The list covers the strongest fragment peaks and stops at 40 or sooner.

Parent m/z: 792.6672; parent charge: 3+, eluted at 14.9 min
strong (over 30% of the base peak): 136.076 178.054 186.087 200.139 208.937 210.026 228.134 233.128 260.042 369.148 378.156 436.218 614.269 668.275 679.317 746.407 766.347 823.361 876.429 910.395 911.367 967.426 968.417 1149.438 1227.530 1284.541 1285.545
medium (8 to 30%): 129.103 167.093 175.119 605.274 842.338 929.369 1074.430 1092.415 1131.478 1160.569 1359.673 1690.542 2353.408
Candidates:
1. H[+57.0215]GSGSGQSSSYGPYGSGSGWSSSR, 45%
2. [+57.0215]-HGSGSGQSSSYGPYGSGSGWSSSR, 20%
Same sequence; the site is what is uncertain.
Precursor neutral mass: 2374.980 Da
Peak identities (top candidate):
immonium Y: 136.076
a1: 167.093
y1: 175.119
int. GQ: 186.087
b8-H2O^2: 369.148
b8^2: 378.156
y4: 436.218
y5-NH3: 605.274
y12^2: 614.269
b7: 668.275
y6: 679.317
y7: 766.347
y8: 823.361
b9: 842.338
y9: 910.395
b10-H2O: 911.367
b10: 929.369
y10: 967.426
b11-H2O: 1074.430
b11: 1092.415
b12: 1149.438
y12: 1227.530
y13: 1284.541
y13 iso1: 1285.545

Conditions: The sample was taken from Mus musculus. Experimental condition: extract: gel band, in-gel tryptic digest. The enzyme used for digestion was trypsin. The instrument was Q Exactive, and the fragmentation method was HCD.